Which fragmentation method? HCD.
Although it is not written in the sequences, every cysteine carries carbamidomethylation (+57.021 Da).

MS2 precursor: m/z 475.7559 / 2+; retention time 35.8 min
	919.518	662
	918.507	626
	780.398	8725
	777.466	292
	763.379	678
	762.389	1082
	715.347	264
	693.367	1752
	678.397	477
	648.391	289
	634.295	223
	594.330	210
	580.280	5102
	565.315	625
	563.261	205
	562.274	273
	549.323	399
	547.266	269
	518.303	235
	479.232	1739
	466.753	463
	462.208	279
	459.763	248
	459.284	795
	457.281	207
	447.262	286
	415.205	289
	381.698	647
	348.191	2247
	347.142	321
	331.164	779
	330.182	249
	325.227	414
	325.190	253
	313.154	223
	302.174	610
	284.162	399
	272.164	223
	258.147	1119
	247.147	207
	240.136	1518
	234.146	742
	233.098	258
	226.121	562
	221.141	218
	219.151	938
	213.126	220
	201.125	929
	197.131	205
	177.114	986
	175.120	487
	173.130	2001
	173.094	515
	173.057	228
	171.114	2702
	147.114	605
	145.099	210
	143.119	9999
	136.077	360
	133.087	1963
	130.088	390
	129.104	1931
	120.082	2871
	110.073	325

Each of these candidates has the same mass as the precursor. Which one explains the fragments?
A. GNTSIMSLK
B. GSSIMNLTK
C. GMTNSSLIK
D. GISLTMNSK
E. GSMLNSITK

(D)

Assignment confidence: secure, 99%
Ion assignments:
mz,ion
129.104,y1-H2O
130.088,y1-NH3
143.119,a2
147.114,y1
171.114,b2
173.130,IS-CO internal
201.125,IS internal
233.098,TM internal
234.146,y2
240.136,b3-H2O
258.147,b3
284.162,SLT-H2O internal
302.174,SLT internal
330.182,y3-H2O
331.164,y3-NH3
347.142,TMN internal
348.191,y3
381.698,y7-H2O^2
462.208,y4-NH3
466.753,precursor-H2O^2
479.232,y4
562.274,y5-H2O
580.280,y5
693.367,y6
762.389,y7-H2O
780.398,y7